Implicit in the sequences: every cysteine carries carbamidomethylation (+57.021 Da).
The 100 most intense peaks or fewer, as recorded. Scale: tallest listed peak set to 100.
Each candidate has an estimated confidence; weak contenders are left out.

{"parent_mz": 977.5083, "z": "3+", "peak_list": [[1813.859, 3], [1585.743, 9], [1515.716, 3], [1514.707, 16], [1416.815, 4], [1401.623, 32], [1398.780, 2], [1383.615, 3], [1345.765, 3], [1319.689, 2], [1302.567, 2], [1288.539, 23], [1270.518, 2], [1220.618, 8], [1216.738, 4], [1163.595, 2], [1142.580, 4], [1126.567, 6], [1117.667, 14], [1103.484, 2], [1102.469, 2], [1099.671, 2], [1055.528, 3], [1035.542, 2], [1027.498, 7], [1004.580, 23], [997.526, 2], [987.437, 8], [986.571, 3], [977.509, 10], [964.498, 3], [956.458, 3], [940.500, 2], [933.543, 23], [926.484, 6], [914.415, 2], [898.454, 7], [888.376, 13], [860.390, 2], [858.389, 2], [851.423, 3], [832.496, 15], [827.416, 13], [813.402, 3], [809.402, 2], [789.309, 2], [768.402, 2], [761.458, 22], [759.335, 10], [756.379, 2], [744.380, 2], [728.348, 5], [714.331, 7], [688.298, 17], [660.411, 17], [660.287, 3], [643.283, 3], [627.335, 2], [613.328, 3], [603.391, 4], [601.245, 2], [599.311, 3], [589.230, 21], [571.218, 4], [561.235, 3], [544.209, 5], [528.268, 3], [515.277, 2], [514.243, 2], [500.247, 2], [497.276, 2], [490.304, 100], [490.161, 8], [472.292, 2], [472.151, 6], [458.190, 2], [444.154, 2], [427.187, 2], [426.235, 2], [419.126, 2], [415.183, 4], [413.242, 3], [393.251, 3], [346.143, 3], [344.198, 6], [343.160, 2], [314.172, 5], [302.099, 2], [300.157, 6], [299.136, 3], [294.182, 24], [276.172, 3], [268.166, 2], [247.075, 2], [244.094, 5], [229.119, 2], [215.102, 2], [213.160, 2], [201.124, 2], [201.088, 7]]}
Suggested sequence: AGDMDVVAEVDGELIAEVLATATGIPVFK
Estimated probability: 0.99
Not ruled out: none
Mods: none | Intensity explained: 77% | Backbone bonds with an ion: 22 of 28 | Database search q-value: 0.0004 | Taxon: Streptomyces rimosus | Observed mass: 2929.503 Da
Fragment ions: 294.182 [y2]; 393.251 [y3]; 490.304 [y4]; 603.391 [y5]; 660.411 [y6]; 761.458 [y7]; 832.496 [y8]; 933.543 [y9]; 1004.580 [y10]; 1117.667 [y11]; 1216.738 [y12]; 1345.765 [y13]; 1416.815 [y14]; 244.094 [b3]; 490.161 [b5]; 589.230 [b6]; 688.298 [b7]; 759.335 [b8]; 888.376 [b9]; 1102.469 [b11]; 1288.539 [b13]; 1401.623 [b14]; 1514.707 [b15]; 1585.743 [b16]; 1813.859 [b18]; 276.172 [y2-H2O]; 472.292 [y4-H2O]; 986.571 [y10-H2O]; 472.151 [b5-H2O]; 571.218 [b6-H2O]; 1270.518 [b13-H2O]; 1383.615 [b14-H2O]; 561.235 [a6]; 860.390 [a9]; 977.509 [precursor³⁺]; 201.088 [int. AE]; 201.124 [int. EV-CO]; 213.160 [int. VL]; 215.102 [int. DV]; 229.119 [int. EV]; 247.075 [int. DM]; 268.166 [int. GIP]; 300.157 [int. VAE]; 302.099 [int. DGE]; 314.172 [int. DVV]; 344.198 [int. PVF]; 346.143 [int. MDV]; 413.242 [int. GELI]; 415.183 [int. AEVD]; 419.126 [int. GDMD]; 1515.716 [b15 isotope]

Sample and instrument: The biological source of the sample is Streptomyces rimosus subsp. rimosus. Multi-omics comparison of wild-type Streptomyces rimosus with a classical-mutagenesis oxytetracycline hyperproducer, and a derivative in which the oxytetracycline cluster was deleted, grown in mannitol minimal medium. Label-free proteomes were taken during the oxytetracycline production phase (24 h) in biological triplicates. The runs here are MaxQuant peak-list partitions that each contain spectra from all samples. Digestion of the proteins employed trypsin. The instrument in this experiment was Q Exactive HF. Fragment peaks have been charge-reduced to 1+ wherever their charge could be determined.